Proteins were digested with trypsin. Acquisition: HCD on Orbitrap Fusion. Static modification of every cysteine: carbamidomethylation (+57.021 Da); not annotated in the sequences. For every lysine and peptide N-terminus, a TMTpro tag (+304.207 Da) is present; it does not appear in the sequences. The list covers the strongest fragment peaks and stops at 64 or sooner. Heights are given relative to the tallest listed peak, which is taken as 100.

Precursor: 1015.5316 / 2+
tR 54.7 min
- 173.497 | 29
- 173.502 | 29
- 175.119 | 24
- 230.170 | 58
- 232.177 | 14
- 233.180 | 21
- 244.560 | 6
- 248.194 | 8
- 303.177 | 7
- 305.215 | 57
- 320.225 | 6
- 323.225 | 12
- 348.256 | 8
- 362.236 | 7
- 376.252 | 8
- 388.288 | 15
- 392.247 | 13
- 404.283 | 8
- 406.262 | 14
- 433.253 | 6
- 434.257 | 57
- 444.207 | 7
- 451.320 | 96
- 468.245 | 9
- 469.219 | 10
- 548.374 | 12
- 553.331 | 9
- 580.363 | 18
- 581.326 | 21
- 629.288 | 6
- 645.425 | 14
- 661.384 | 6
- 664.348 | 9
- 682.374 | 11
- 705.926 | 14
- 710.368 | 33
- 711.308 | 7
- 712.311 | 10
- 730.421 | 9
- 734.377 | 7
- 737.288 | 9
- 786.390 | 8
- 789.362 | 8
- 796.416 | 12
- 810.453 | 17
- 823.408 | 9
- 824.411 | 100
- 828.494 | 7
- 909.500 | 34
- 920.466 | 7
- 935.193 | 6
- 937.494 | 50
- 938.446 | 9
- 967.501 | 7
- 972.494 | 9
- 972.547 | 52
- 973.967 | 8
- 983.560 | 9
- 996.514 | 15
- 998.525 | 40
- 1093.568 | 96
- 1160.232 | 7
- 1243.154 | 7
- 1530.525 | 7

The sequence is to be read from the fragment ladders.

A precursor at m/z 1015.5316 with charge 2+ means a neutral mass of 2029.049 Da.

y series, reading in from the C-terminus, initial value water plus a proton (19.018):
y1 451.320: +432.302 = K(+304.21)
y2 580.363: +129.043 = E
y4 810.453: +230.090 = a gap that may be E + T, or M + V (this step gives no order)
y? 996.514: +186.061 = a gap that may be W, or A + D, or E + G (this step gives no order)
y? 1093.568: +97.054 = P
From the end of the y ladder to the whole peptide (MH+): 936.49 = residues not identified by this step

b series | from N-terminus | start H+ (1.007):
b1 434.257: +433.250 = E with the terminal +304.21
b2 581.326: +147.069 = F
b3 710.368: +129.042 = E
b4 824.411: +114.043 = N
b5 937.494: +113.083 = L/I

So far the sequence reads EFENLP(186.061 Da)(230.090 Da)EK, with masses in place of the unread parts. I and L are not distinguished.

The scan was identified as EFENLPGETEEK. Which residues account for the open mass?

GE weighs 186.064, for the gap of 186.061.
TE weighs 230.090, for the gap of 230.090.
Total: 2029.050 Da calculated, 2029.049 Da from the precursor.

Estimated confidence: 99%
Identified fragments:
  305.215 tag ion
  406.262 a1
  434.257 b1
  451.320 y1
  553.331 a2
  580.363 y2
  581.326 b2
  682.374 a3
  710.368 b3
  796.416 a4
  810.453 y4
  824.411 b4
  909.500 a5
  920.466 b5-NH3
  937.494 b5
  996.514 y6
  1093.568 y7